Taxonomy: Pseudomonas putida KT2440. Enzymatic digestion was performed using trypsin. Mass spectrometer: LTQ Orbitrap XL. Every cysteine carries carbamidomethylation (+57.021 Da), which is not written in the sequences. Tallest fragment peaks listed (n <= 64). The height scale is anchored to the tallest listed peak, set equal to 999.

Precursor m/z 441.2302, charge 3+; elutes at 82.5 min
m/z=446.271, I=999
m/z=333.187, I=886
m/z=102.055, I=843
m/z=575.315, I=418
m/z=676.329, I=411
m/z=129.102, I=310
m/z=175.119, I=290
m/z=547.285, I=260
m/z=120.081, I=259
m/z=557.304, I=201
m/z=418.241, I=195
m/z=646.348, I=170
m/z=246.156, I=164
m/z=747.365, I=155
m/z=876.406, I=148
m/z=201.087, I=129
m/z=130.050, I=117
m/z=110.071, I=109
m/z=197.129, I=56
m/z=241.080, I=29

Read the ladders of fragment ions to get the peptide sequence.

Neutral mass 1320.669 Da (precursor m/z 441.2302, 3+).

The y ions, taken from the C-terminus, build up from water plus a proton (19.018):
y1 175.119: +156.101 = R
y2 246.156: +71.037 = A
y3 333.187: +87.031 = S
y4 446.271: +113.084 = L/I
y5 575.315: +129.044 = E
y6 646.348: +71.033 = A
From the last y ion to the intact peptide (MH+): 675.33 = a gap (residues unknown)

Here is the b series, read from the N-terminus and starting from a proton (1.007):
b? 418.241: +417.234 = a gap (residues unknown)
b? 547.285: +129.044 = E
b? 676.329: +129.044 = E
b? 747.365: +71.036 = A
b? 876.406: +129.041 = E

So far the sequence reads <gap 417.234>EEAELSAR, with masses in place of the unread parts. L is written for L/I.

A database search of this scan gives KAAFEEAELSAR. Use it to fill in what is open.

Gap 417.234 -> KAAF (417.238)
Peptide mass: 1320.667 Da (calculated).

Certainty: 0.99
Marked peaks: 446.271 is y4, 333.187 is y3, 102.055 is immonium E, 575.315 is y5, 676.329 is b6, 175.119 is y1, 547.285 is b5, 120.081 is immonium F, 557.304 is y5-H2O, 418.241 is b4, 646.348 is y6, 246.156 is y2, 747.365 is b7, 876.406 is b8, 201.087 is internal-EA